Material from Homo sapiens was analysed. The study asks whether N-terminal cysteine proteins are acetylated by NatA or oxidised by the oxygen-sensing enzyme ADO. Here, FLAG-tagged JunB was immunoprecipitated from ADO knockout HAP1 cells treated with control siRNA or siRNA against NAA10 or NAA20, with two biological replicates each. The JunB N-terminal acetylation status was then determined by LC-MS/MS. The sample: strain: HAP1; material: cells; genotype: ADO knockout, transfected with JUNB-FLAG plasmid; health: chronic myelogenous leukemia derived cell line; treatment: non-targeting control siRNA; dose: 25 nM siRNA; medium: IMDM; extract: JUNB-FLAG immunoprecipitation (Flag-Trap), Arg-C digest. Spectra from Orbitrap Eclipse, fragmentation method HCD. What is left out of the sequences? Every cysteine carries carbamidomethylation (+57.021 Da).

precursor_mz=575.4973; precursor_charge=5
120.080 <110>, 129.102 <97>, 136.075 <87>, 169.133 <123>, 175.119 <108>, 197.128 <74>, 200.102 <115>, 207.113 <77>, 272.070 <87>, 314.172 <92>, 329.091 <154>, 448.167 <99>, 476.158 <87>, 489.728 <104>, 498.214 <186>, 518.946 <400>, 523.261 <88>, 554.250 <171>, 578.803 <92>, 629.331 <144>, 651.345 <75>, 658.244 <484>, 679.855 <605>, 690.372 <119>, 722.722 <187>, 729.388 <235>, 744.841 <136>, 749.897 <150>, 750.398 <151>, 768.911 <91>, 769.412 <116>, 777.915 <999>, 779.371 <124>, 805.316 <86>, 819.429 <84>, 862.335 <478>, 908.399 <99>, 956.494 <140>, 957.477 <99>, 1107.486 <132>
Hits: {"AQSKGCFQAEIVPVTTTVHDDKGTKR": "probable"}
Mass error: -0.0 ppm | Matched intensity: 54% | Bonds covered: 12 of 25 | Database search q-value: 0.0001 | Neutral mass: 2872.450 Da
Interpreted peaks: Imm-F (120.080), y(1)+ (175.119), y(5)+++ (197.128), b(2)+ (200.102), int AEI (314.172), b(9)++ (489.728), y(14)+++ (518.946), b(10)++ (554.250), y(10)++ (578.803), y(11)++ (629.331), y(12)++ (679.855), y(13)++ (729.388), y(14)-H2O++ (768.911), y(14)-H2O++ isotope (769.412), y(14)++ (777.915), y(7)+ (819.429), y(8)+ (956.494), b(10)+ (1107.486)